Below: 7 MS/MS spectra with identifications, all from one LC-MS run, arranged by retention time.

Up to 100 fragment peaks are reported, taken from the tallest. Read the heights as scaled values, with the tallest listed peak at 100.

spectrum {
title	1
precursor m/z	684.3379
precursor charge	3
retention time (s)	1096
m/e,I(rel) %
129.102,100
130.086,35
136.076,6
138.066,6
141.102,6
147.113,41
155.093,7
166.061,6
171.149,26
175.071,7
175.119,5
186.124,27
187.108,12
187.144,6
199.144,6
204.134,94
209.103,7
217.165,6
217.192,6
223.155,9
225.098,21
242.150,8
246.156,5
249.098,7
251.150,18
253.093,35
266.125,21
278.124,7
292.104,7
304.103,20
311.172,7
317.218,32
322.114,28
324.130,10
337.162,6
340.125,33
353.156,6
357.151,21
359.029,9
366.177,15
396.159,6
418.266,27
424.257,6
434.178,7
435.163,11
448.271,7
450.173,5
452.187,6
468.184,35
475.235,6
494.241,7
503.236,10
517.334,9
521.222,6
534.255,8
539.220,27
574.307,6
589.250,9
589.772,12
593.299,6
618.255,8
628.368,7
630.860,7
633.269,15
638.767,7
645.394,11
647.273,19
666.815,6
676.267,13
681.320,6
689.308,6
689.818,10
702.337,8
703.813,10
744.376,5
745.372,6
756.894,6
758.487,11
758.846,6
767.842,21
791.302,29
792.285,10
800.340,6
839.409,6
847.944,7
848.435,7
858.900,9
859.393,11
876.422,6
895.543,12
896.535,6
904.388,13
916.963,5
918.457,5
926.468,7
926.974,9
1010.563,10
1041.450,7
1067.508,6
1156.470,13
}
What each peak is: 147.113 y1 +K, 204.134 y2 +G, 317.218 y3 +L, 418.266 y4 +T, 517.334 y5 +V, 645.394 y6 +Q, 758.487 y7 +L, 895.543 y8 +H, 448.271 y8 2+, 1010.563 y9 +D, 574.307 y10 2+ +H, 630.860 y11 2+ +I, 756.894 y13 2+ +HD, 340.125 b3 +DSH, 468.184 b4 +Q, 539.220 b5 +A, 791.302 b7 +HD, 396.159 b7 2+, 904.388 b8 +I, 1041.450 b9 +H, 521.222 b9 2+, 1156.470 b10 +D, 647.273 b11 2+ +H, 703.813 b12 2+ +L, 767.842 b13 2+ +Q, 129.102 y1-H2O, 130.086 y1-NH3, 186.124 y2-H2O, 187.108 y2-NH3, 628.368 y6-NH3, 847.944 y15-NH3 2+, 322.114 b3-H2O, 450.173 b4-H2O, 758.846 b13-H2O 2+, 858.900 b15-H2O 2+, 859.393 b15-NH3 2+, 175.071 a2, 209.103 int(AH), 223.155 int(IH-CO), 225.098 int(SH), 242.150 int(LQ), 251.150 int(IH), 253.093 int(HD), 266.125 int(HQ), 324.130 int(AHD), 337.162 int(HQA), 353.156 int(SHQ), 366.177 int(HDI), 452.187 int(QAHD), 503.236 int(HDIH)
Match: DSHQAHDIHDHLQVTLGK
Confidence: 99%
Modifications: none
Observed mass: 2049.992 Da
Residues the ladder does not order: D1-H3, H6-D7

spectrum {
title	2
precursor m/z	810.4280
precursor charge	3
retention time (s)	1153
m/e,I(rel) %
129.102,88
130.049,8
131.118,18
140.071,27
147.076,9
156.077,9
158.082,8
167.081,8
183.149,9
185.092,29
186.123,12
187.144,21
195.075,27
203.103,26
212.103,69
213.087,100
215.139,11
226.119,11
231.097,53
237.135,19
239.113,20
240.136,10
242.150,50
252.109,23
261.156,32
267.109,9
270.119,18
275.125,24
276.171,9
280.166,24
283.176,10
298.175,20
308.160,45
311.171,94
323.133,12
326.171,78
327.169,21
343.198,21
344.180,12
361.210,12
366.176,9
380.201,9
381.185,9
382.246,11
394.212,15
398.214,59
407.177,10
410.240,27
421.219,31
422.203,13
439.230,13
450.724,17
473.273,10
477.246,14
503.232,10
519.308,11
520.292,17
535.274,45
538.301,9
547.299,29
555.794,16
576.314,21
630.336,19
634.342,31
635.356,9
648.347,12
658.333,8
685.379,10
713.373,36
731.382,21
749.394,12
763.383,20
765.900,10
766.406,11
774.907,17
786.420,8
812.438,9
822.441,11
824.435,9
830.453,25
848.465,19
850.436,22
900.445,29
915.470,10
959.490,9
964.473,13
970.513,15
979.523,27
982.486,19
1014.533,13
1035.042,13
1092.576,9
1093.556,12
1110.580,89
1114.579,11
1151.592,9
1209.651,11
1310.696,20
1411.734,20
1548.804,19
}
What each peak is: 261.156 y2 +NK, 398.214 y3 +H, 535.274 y4 +H, 634.342 y5 +V, 763.383 y6 +E, 900.445 y7 +H, 450.724 y7 2+, 1110.580 y9 +PI, 555.794 y9 2+, 1209.651 y10 +V, 1310.696 y11 +T, 1411.734 y12 +T, 1548.804 y13 +H, 774.907 y13 2+, 824.435 y14 2+ +V, 979.523 y17 2+ +PNV, 231.097 b2 +ET, 344.180 b3 +I, 129.102 y1-H2O, 380.201 y3-H2O, 381.185 y3-NH3, 1092.576 y9-H2O, 1093.556 y9-NH3, 765.900 y13-H2O 2+, 970.513 y17-H2O 2+, 1035.042 y18-NH3 2+, 213.087 b2-H2O, 326.171 b3-H2O, 203.103 a2, 280.166 int(TVP-H2O), 298.175 int(TVP), 311.171 int(PNV), 343.198 int(TIQ), 366.176 int(HEV), 410.240 int(PNVV), 439.230 int(QPNV), 477.246 int(PIHE), 547.299 int(PNVVH), 576.314 int(PIHEV), 648.347 int(PNVVHT), 713.373 int(PIHEVH), 766.406 y13-H2O 2+ M+1
Match: ETIQPNVVHTTVPIHEVHHNK
Confidence: 99%
Modifications: none
Observed mass: 2428.262 Da
Residues the ladder does not order: E1-T2, P5-V7, P13-I14, N20-K21

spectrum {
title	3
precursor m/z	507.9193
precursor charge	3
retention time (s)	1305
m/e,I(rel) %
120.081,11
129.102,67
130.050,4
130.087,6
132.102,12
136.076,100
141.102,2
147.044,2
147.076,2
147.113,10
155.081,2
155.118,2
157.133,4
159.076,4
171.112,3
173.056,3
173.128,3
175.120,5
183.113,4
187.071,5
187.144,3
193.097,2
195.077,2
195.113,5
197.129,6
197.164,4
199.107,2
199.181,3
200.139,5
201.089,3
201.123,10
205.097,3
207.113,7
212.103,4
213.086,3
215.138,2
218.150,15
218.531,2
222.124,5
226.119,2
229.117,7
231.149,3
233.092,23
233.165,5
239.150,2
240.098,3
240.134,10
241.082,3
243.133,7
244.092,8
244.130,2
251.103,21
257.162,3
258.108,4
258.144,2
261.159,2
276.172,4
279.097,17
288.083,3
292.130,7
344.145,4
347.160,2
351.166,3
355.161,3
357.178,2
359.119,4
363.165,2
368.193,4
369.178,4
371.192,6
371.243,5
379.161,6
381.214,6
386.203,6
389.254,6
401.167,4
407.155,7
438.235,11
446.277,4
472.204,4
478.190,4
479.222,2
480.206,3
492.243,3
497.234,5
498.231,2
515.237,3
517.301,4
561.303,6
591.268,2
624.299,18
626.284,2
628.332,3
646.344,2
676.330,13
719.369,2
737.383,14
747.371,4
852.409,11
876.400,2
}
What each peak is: 132.102 y1 +L, 517.301 y4 +KQE, 646.344 y5 +E, 276.172 b2 +KF, 389.254 b3 +I, 446.277 b4 +G, 561.303 b5 +D, 676.330 b6 +D, 747.371 b7 +A, 876.400 b8 +E, 243.133 y2-H2O, 371.192 y3-H2O, 628.332 y5-H2O, 371.243 b3-H2O, 719.369 a7, 120.081 imm(F)
Match: KFIGDDAEEKQEL
Confidence: 90%
Modifications: none
Observed mass: 1520.736 Da
Residues the ladder does not order: K1-F2, K10-E12

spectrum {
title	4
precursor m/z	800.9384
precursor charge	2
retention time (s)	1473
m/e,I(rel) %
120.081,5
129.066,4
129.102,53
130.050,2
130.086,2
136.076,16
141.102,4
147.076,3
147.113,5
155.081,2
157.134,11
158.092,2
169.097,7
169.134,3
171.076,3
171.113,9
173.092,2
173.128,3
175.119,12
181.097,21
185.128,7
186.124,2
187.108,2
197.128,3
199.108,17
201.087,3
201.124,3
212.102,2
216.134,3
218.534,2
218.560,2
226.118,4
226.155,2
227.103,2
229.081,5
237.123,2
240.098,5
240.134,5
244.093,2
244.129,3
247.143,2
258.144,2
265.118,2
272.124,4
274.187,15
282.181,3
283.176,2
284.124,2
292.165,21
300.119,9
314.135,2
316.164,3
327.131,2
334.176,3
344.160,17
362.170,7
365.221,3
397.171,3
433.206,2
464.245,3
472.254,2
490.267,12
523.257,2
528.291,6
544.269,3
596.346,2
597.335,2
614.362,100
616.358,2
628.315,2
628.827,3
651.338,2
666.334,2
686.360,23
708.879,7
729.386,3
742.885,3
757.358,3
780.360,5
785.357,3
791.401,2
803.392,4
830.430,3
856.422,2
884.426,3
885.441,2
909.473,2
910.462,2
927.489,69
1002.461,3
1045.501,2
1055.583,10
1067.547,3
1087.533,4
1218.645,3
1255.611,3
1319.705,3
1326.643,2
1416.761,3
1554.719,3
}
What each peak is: 175.119 y1 +R, 614.362 y6, 729.386 y7 +D, 830.430 y8 +T, 927.489 y9 +P, 464.245 y9 2+, 1055.583 y10 +K, 528.291 y10 2+, 1218.645 y11 +Y, 1319.705 y12 +T, 1416.761 y13 +P, 708.879 y13 2+, 185.128 b2 +AL, 282.181 b3 +P, 158.092 y1-NH3, 316.164 y3-NH3, 596.346 y6-H2O, 597.335 y6-NH3, 909.473 y9-H2O, 910.462 y9-NH3, 651.338 y12-H2O 2+, 365.221 b4-H2O, 1067.547 b10-NH3, 157.134 a2, 141.102 int(PA-CO), 169.097 int(PA), 171.113 int(PT-CO), 181.097 int(PT-H2O), 199.108 int(PT), 226.155 int(KP), 237.123 int(TY-CO), 265.118 int(TY), 284.124 int(DPA), 292.165 int(YK), 314.135 int(PTD), 344.160 int(PTY-H2O), 362.170 int(PTY), 490.267 int(PTYK), 136.076 imm(Y)
Match: ALPTYKPTDPAIASR
Confidence: 99%
Modifications: none
Observed mass: 1599.862 Da
Residues the ladder does not order: A1-L2, P10-S14

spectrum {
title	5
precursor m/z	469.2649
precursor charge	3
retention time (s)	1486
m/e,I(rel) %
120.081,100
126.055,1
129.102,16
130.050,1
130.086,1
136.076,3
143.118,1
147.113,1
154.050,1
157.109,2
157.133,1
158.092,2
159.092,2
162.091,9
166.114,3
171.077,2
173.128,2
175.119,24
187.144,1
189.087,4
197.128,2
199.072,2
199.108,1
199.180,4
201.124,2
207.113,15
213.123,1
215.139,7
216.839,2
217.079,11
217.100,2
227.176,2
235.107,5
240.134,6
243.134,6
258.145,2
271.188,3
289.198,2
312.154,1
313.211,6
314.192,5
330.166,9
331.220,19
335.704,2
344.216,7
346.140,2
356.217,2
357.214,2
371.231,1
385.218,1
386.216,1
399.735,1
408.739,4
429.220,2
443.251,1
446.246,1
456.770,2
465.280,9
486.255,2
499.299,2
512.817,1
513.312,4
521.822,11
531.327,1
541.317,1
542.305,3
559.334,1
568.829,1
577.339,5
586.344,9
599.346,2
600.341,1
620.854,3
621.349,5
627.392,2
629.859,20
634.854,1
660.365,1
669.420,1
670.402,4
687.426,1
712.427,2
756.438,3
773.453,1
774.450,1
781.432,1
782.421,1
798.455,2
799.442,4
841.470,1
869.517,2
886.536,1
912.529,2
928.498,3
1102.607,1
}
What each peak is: 175.119 y1 +R, 331.220 y2 +R, 166.114 y2 2+, 446.246 y3 +D, 559.334 y4 +I, 687.426 y5 +K, 344.216 y5 2+, 408.739 y6 2+ +E, 465.280 y7 2+ +L, 521.822 y8 2+ +L, 586.344 y9 2+ +E, 629.859 y10 2+ +S, 235.107 b2 +FS, 157.109 y1-H2O, 158.092 y1-NH3, 313.211 y2-H2O, 314.192 y2-NH3, 429.220 y3-NH3, 541.317 y4-H2O, 542.305 y4-NH3, 669.420 y5-H2O, 670.402 y5-NH3, 335.704 y5-NH3 2+, 798.455 y6-H2O, 799.442 y6-NH3, 399.735 y6-H2O 2+, 912.529 y7-NH3, 456.770 y7-NH3 2+, 512.817 y8-H2O 2+, 513.312 y8-NH3 2+, 577.339 y9-H2O 2+, 620.854 y10-H2O 2+, 621.349 y10-NH3 2+, 217.100 b2-H2O, 346.140 b3-H2O, 207.113 a2, 199.180 int(LL-CO), 215.139 int(EL-CO), 227.176 int(LL), 240.134 int(EK-H2O), 243.134 int(EL), 258.145 int(EK), 312.154 int(SEL-H2O), 330.166 int(SEL), 356.217 int(ELL), 357.214 int(KID), 371.231 int(LEK), 385.218 int(IDR), 443.251 int(SELL), 486.255 int(EKID), 120.081 imm(F)
Match: FSELLEKIDRR
Confidence: 99%
Modifications: none
Observed mass: 1404.773 Da
Residues the ladder does not order: none

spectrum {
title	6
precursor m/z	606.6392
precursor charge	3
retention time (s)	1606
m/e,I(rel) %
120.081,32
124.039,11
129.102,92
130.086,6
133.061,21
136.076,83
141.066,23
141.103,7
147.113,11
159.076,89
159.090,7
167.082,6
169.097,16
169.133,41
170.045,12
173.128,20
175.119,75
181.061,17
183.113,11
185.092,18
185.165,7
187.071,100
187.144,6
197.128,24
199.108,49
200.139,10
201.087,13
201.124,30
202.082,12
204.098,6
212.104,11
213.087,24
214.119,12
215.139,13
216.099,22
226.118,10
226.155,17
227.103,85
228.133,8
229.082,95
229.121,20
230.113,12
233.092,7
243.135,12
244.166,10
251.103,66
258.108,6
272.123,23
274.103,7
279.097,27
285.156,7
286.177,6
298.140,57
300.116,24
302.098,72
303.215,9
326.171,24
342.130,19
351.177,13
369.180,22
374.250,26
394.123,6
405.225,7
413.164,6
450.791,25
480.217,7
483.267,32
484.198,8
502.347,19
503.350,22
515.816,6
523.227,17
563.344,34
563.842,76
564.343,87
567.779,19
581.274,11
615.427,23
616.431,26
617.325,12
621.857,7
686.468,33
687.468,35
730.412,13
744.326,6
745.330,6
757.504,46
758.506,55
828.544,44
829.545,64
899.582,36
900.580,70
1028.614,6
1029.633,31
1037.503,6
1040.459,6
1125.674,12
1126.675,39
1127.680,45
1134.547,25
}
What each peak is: 175.119 y1 +R, 303.215 y2 +K, 374.250 y3 +A, 502.347 y4 +K, 615.427 y5 +L, 686.468 y6 +A, 757.504 y7 +A, 828.544 y8 +A, 899.582 y9 +A, 1028.614 y10 +E, 1125.674 y11 +P, 563.344 y11 2+, 229.082 b2 +[+42.0106]-AD, 300.116 b3 +A, 201.087 a2, 272.123 a3, 214.119 int(AAA), 285.156 int(AAAA), 298.140 int(PEA), 302.098 int(DAD), 342.130 int(DPE), 369.180 int(PEAA), 394.123 int(DYD), 413.164 int(DPEA), 136.076 imm(Y)
Match: [+42.0106]-ADADYDPEAAAALKAKR
Confidence: 99%
Modifications: acetylation on the N-terminus
Observed mass: 1816.896 Da
Residues the ladder does not order: A1-D2, D4-D6

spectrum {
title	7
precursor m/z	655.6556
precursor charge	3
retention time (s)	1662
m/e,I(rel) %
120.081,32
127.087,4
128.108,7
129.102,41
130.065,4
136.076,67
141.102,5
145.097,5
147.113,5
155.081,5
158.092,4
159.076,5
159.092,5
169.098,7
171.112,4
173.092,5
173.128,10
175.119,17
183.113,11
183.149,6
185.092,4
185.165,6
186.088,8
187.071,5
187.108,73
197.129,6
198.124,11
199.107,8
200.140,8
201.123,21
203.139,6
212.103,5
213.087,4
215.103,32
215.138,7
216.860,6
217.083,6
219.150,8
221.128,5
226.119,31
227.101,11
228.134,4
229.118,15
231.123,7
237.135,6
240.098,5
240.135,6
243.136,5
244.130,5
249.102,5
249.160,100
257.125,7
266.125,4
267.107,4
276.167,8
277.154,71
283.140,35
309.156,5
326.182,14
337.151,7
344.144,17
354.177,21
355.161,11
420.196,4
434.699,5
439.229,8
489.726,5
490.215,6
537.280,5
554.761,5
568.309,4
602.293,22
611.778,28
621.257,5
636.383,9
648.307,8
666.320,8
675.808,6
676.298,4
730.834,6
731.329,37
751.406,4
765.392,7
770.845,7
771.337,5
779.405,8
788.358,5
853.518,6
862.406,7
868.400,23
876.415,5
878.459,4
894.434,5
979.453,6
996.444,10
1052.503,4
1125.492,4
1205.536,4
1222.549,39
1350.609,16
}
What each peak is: 175.119 y1 +R, 276.167 y2 +T, 439.229 y3 +Y, 602.293 y4 +Y, 731.329 y5 +E, 868.400 y6 +H, 434.699 y6 2+, 996.444 y7 +Q, 1125.492 y8 +E, 1222.549 y9 +P, 611.778 y9 2+, 1350.609 y11 +GA, 675.808 y11 2+, 788.358 y13 2+ +PQ, 277.154 b2 +IY, 158.092 y1-NH3, 489.726 y7-H2O 2+, 490.215 y7-NH3 2+, 1205.536 y9-NH3, 730.834 y12-H2O 2+, 249.160 a2, 226.119 int(GAP), 257.125 int(QGA), 283.140 int(PQG), 337.151 int(PEQ-H2O), 354.177 int(PQGA), 355.161 int(PEQ), 136.076 imm(Y)
Match: IYIPQGAPEQHEYYTR
Confidence: 99%
Modifications: none
Observed mass: 1963.945 Da
Residues the ladder does not order: I1-Y2, P4-Q5, G6-A7

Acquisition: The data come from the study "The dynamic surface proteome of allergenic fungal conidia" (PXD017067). Live conidia washed in ammonium bicarbonate, shaved with trypsin for 5 min, filtered and dried; secreted proteins purified by C4 SPE and digested. Nano-RSLC C18 reversed-phase, Q Exactive Plus/HF, positive mode, Top10 DDA with HCD. The sample: organism: Alternaria alternata; material: resting conidia. Proteolysis: trypsin.